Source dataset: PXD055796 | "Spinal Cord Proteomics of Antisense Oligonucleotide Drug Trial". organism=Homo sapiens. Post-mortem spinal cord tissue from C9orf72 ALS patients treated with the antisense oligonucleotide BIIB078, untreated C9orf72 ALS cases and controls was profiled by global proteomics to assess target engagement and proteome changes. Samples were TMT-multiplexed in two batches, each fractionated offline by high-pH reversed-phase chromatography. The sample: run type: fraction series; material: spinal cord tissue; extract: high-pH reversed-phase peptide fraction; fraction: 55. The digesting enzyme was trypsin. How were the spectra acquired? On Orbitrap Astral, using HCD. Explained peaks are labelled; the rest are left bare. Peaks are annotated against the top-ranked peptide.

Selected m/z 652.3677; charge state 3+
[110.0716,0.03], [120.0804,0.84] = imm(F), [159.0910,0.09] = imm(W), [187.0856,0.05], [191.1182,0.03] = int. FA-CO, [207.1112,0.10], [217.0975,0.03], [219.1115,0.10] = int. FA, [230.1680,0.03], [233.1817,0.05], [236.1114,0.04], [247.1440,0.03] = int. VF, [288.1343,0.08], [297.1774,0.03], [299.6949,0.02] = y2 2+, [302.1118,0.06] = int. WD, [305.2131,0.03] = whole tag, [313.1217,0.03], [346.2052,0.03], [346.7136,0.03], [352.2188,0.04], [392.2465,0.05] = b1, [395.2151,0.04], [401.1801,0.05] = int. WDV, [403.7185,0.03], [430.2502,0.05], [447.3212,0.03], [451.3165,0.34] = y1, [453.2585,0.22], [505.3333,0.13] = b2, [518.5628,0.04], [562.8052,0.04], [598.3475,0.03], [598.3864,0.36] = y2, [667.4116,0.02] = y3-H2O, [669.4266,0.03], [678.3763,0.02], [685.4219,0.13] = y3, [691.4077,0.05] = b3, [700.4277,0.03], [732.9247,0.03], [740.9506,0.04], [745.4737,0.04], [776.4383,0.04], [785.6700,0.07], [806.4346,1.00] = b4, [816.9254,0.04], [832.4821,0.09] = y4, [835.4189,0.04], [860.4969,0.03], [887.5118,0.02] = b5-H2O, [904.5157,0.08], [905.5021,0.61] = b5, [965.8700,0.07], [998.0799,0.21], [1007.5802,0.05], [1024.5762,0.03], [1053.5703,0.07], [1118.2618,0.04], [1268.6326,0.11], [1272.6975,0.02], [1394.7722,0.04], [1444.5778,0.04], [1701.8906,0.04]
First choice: [+304.2071]-SLWDVFAFSFK[+304.2071]
Confidence in the match: 0.99
Mods: a TMTpro tag on the N-terminus and a TMTpro tag on K11; Chemical formula: C84[13C]14H141N15[15N]4O22; Error: -1.9 ppm; Intensity explained: 64%; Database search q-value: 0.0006; Source protein: Contactin-associated protein 1 (CNTNAP1, P78357); Taxon: Homo sapiens; Order taken from the database: F6-A7